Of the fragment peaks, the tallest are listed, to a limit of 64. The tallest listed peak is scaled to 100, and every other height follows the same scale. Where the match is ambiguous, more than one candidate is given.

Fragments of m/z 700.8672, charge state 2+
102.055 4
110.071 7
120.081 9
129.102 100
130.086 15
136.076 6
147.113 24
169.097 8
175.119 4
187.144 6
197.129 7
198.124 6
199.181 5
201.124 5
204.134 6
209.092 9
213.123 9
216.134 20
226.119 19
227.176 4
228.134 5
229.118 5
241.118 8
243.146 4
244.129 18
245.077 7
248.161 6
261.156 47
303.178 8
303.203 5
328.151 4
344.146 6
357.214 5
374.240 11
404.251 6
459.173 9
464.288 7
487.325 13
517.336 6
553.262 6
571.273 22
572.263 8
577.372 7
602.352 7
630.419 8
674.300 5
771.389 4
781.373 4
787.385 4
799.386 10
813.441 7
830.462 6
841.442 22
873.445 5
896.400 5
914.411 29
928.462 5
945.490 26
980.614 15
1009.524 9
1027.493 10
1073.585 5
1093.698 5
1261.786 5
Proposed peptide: KIDPW(ox)EELINK (0.90)
Calculated monoisotopic mass: 1399.7347 Da | Matched intensity: 35% | Backbone bonds with an ion: 5 of 10 | Observed mass: 1399.720 Da | Stretches of unproven order: K1-D3, P4-E7
Peak assignments:
  129.10 y_1-H2O
  261.16 y_2
  147.11 y_1
  244.13 y_2-NH3
  130.09 y_1-NH3
  487.33 y_4
  374.24 y_3
  357.21 b_3
  102.06 immonium E
  243.15 y_2-H2O

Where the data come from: Sample: Borreliella burgdorferi. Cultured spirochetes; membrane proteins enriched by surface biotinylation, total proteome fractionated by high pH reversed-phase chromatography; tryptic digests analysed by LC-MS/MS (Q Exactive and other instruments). Sample conditions: run type: fraction series; strain: B31-5A4; extract: total proteome, high pH reversed-phase fractionation; fraction: fraction 8.